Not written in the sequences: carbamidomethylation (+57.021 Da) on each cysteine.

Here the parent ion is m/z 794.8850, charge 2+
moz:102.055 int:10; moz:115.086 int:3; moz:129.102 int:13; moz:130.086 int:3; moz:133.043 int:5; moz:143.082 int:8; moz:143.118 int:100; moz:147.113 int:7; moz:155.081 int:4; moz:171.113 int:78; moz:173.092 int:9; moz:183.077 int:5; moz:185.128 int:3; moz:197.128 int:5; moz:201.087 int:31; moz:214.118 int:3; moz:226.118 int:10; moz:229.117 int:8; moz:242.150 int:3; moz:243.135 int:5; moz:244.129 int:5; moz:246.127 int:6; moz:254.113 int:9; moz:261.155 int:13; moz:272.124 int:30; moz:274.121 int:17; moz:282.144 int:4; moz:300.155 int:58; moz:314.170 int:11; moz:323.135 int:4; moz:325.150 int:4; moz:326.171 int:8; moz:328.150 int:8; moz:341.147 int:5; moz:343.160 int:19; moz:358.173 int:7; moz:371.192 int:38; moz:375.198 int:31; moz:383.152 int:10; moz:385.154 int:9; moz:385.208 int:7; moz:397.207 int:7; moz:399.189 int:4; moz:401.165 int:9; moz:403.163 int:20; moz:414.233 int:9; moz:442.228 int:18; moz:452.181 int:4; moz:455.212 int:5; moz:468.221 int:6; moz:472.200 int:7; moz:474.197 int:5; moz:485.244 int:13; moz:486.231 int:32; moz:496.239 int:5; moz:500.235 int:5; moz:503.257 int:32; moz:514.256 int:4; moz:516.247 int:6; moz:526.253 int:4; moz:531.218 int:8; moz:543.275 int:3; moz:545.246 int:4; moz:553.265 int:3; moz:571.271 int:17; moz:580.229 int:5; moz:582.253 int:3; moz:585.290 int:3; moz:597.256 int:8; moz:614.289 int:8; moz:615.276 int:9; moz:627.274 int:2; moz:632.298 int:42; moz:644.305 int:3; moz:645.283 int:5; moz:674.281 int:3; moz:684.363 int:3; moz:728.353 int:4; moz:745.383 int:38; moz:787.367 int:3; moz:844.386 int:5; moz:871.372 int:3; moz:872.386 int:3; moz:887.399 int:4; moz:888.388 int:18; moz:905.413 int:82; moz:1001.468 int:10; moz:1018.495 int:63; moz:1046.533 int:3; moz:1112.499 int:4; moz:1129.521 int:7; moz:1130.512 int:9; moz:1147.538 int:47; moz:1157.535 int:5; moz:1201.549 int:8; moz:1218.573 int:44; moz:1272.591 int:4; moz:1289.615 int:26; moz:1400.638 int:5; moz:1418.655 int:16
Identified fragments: {"a2+": 143.118, "y7+": 905.413, "b2+": 171.113, "y8+": 1018.495, "b3+": 300.155, "y9+": 1147.538, "y10+": 1218.573, "y5+": 632.298, "y6+": 745.383, "b4+": 371.192, "y4-NH3+": 486.231, "y4+": 503.257, "int EA": 201.087, "y3+": 375.198, "int EAA": 272.124, "y11+": 1289.615, "int ELC": 403.163, "y7-NH3+": 888.388, "b5+": 442.228, "b6+": 571.271, "int LC": 274.121, "y12+": 1418.655, "y1-H2O+": 129.102, "y4-H2O+": 485.244, "y2+": 261.155, "int AEL": 314.170, "y8-NH3+": 1001.468, "imm. E": 102.055, "y5-NH3+": 615.276, "y9-NH3+": 1130.512, "int ELC-H2O": 385.154, "int EAAE": 401.165, "int EA-CO": 173.092, "int EAA-H2O": 254.113, "a5+": 414.233, "y5-H2O+": 614.289, "int AA": 143.082, "int VE": 229.117, "y10-NH3+": 1201.549, "y3-NH3+": 358.173, "y1+": 147.113, "y9-H2O+": 1129.521, "int AAEL": 385.208, "int LC-CO": 246.127, "int ELCL": 516.247, "y12-H2O+": 1400.638, "b8+": 844.386, "int EA-H2O": 183.077, "int EL": 243.135, "imm. C(cam)": 133.043, "y2-NH3+": 244.129, "int AELC": 474.197, "y6-NH3+": 728.353, "b3-H2O+": 282.144, "y11-NH3+": 1272.591, "y7-H2O+": 887.399, "a6+": 543.275, "y1-NH3+": 130.086, "b6-H2O+": 553.265, "int AA-CO": 115.086}
Candidate: AVEAAELCLEQNNK
Conf.: very high, 99%
PTMs: only the fixed ones; Formula: C65H109N19O25S; Calculated monoisotopic mass: 1587.7563 Da; Mass error: -0.5 ppm; Share of listed intensity explained: 85%; Bonds covered: 12 of 13; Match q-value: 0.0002; Measured neutral mass: 1587.755 Da; Residues the ladder does not order: A1-V2

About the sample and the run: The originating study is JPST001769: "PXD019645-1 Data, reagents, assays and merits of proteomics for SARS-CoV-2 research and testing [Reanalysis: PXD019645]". Proteins were cut into peptides with trypsin. Data were collected on Orbitrap Fusion Lumos.